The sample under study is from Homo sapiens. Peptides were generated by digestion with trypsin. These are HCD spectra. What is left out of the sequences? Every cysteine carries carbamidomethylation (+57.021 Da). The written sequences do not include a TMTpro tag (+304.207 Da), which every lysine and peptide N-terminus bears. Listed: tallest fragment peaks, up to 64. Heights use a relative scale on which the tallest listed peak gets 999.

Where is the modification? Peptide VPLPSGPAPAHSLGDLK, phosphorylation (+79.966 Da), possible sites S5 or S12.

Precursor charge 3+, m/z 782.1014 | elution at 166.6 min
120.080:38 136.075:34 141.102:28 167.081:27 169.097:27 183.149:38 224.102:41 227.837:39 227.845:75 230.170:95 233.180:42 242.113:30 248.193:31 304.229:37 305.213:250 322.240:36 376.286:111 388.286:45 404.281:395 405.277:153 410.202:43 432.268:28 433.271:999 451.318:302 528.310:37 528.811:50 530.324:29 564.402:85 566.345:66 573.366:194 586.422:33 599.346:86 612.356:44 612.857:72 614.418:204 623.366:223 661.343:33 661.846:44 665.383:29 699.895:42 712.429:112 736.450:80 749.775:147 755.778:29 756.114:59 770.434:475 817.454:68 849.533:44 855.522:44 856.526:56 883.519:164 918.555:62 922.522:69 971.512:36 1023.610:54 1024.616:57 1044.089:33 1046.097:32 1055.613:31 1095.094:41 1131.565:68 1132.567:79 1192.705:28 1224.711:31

The site turns out to be S12: VPLPSGPAPAHS[+79.9663]LGDLK. The evidence from y9++ at 661.343, b6 at 855.522 and b8 at 1023.610 fits S12 and not S5.

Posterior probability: 99%
Marked peaks: b1 404.281, y1 451.318, cleaved tag 305.213, b3 614.418, a1 376.286, y2 564.402, y4 736.450, y6-H3PO4 918.555, b8 isotope 1024.616, b8 1023.610, y5 849.533, y9++ isotope 661.846, y9-H3PO4++ 612.356, b6 855.522, internal PSGPA 410.202, internal PSG-H2O 224.102, y7-H3PO4++ 528.310, a3 586.422, y9++ 661.343, y7-H3PO4 1055.613, internal PSG 242.113